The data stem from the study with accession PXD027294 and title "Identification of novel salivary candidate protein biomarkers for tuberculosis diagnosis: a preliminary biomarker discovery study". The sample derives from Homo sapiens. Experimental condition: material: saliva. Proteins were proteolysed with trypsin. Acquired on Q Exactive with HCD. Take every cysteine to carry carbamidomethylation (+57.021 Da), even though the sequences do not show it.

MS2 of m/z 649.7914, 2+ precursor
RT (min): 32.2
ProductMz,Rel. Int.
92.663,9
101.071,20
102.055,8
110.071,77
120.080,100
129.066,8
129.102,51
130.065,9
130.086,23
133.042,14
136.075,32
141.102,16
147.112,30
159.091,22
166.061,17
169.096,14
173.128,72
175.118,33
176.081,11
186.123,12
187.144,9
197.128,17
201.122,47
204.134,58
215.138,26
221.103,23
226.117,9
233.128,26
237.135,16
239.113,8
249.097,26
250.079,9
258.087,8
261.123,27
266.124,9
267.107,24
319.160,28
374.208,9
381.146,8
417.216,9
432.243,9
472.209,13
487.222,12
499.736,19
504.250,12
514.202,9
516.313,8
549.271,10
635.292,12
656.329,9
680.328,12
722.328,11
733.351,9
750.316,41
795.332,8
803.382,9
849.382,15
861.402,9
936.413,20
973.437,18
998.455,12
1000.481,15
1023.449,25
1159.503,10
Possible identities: {"GAFSSVS[Formyl]MSGGAGR": "90%"}
Molecular formula: C52H83N17O20S | Precursor error: -3.0 ppm | Bond coverage: 9 of 13 | Organism: Homo sapiens | Observed mass: 1297.568 Da | Stretches of unproven order: G1-A2, G10-G13
Fragment ions:
F immonium 120.080
y8 750.316
y1 175.118
y11 1023.449
a2 101.071
y10 936.413
y9 849.382
y6 504.250
y7 635.292
y6-NH3 487.222
b6 549.271
y5 417.216
b8 795.332
b2 129.066